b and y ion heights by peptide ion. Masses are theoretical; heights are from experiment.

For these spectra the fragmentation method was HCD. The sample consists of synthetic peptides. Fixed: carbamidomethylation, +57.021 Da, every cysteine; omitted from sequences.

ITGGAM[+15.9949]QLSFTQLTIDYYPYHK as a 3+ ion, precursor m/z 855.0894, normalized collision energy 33
- 147.113 <100> [y1]
- 215.139 <31> [b2]
- 272.160 <16> [b3]
- 329.182 <29> [b4]
- 400.219 <20> [b5]
- 547.254 <22> [b6]
- 771.385 <16> [y12^2]
- 788.397 <65> [b8]
- 1312.657 <21> [y10]

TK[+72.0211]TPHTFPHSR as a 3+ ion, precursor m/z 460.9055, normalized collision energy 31
- 175.119 <100> [y1]
- 200.109 <2> [y3^2]
- 248.635 <13> [y4^2]
- 302.171 <26> [b2]
- 319.169 <10> [b5^2]
- 322.169 <6> [y5^2]
- 369.693 <5> [b6^2]
- 372.693 <3> [y6^2]
- 399.210 <12> [y3]
- 403.219 <17> [b3]
- 441.222 <42> [y7^2]
- 489.749 <26> [y8^2]
- 496.263 <56> [y4]
- 500.271 <2> [b4]
- 540.273 <15> [y9^2]
- 637.330 <7> [b5]
- 640.331 <6> [y10^2]
- 643.331 <30> [y5]
- 738.378 <2> [b6]
- 744.379 <31> [y6]
- 881.438 <3> [y7]
- 978.490 <3> [y8]
- 982.499 <1> [b8]

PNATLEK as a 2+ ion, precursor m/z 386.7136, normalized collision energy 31
- 147.113 <100> [y1]
- 212.103 <32> [b2]
- 276.155 <4> [y2]
- 281.166 <2> [y5^2]
- 283.140 <8> [b3]
- 384.188 <7> [b4]
- 389.239 <1> [y3]
- 490.287 <20> [y4]
- 497.272 <13> [b5]
- 561.324 <21> [y5]
- 626.314 <10> [b6]
- 675.367 <3> [y6]

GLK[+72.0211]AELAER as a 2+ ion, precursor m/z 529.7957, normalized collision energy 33
- 171.113 <8> [b2]
- 175.119 <16> [y1]
- 304.162 <4> [y2]
- 371.229 <21> [b3]
- 375.199 <10> [y3]
- 442.266 <2> [b4]
- 444.743 <12> [y7^2]
- 488.283 <19> [y4]
- 501.285 <1> [y8^2]
- 571.309 <1> [b5]
- 617.325 <38> [y5]
- 688.362 <100> [y6]
- 888.479 <44> [y7]

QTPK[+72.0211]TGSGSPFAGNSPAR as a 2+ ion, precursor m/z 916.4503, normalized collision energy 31
- 175.119 <4> [y1]
- 230.114 <2> [b2]
- 343.209 <3> [y3]
- 430.241 <2> [y4]
- 458.735 <1> [y9^2]
- 527.282 <1> [b4]
- 601.305 <2> [y6]
- 653.313 <1> [y14^2]
- 672.342 <2> [y7]
- 753.371 <2> [y15^2]
- 801.897 <14> [y16^2]
- 852.421 <3> [y17^2]
- 916.437 <100> [b9]
- 916.464 <100> [y9]
- 1003.496 <1> [y10]
- 1060.517 <6> [y11]
- 1147.549 <1> [y12]
- 1204.571 <6> [y13]
- 1288.617 <1> [b13]
- 1305.618 <7> [y14]
- 1505.734 <1> [y15]
- 1602.787 <3> [y16]

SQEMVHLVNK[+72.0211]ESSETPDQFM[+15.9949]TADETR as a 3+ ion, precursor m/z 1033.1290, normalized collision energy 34
- 175.119 <21> [y1]
- 216.098 <32> [b2]
- 276.167 <41> [y2]
- 345.140 <25> [b3]
- 405.209 <42> [y3]
- 476.181 <13> [b4]
- 520.236 <25> [y4]
- 575.249 <10> [b5]
- 591.273 <30> [y5]
- 615.259 <2> [y10^2]
- 619.814 <17> [b10^2]
- 663.785 <54> [y11^2]
- 692.321 <57> [y6]
- 712.308 <37> [b6]
- 714.309 <14> [y12^2]
- 727.851 <3> [b12^2]
- 822.346 <4> [y14^2]
- 825.392 <56> [b7]
- 839.356 <36> [y7]
- 924.461 <62> [b8]
- 986.425 <34> [y8]
- 1038.504 <35> [b9]
- 1114.483 <18> [y9]
- 1229.510 <20> [y10]
- 1238.620 <24> [b10]
- 1326.563 <100> [y11]
- 1367.662 <28> [b11]
- 1427.611 <17> [y12]
- 1454.694 <10> [b12]
- 1541.726 <5> [b13]
- 1556.653 <5> [y13]
- 1643.685 <5> [y14]
- 1670.769 <9> [b14]
- 1730.717 <3> [y15]
- 1771.817 <6> [b15]

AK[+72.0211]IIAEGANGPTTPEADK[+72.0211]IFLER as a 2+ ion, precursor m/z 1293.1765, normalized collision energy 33
- 175.119 <14> [y1]
- 272.160 <99> [b2]
- 304.162 <9> [y2]
- 385.245 <75> [b3]
- 417.246 <12> [y3]
- 498.329 <14> [b4]
- 564.314 <27> [y4]
- 569.366 <8> [b5]
- 677.398 <10> [y5]
- 698.408 <4> [b6]
- 755.430 <5> [b7]
- 823.425 <1> [y14^2]
- 826.467 <4> [b8]
- 877.514 <44> [y6]
- 940.510 <2> [b9]
- 992.541 <10> [y7]
- 997.531 <5> [b10]
- 1063.578 <16> [y8]
- 1192.621 <4> [y9]
- 1289.674 <100> [y10]
- 1390.721 <14> [y11]
- 1491.769 <4> [y12]
- 1588.822 <32> [y13]
- 1645.843 <38> [y14]
- 1759.886 <22> [y15]
- 1830.923 <6> [y16]
- 1887.945 <19> [y17]

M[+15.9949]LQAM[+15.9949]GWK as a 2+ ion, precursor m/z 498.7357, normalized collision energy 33
- 147.113 <100> [y1]
- 261.127 <33> [b2]
- 333.192 <21> [y2]
- 389.185 <30> [b3]
- 390.214 <58> [y3]
- 425.218 <8> [y7^2]
- 460.222 <9> [b4]
- 537.249 <27> [y4]
- 608.286 <91> [y5]
- 664.279 <4> [b6]
- 736.345 <92> [y6]
- 849.429 <33> [y7]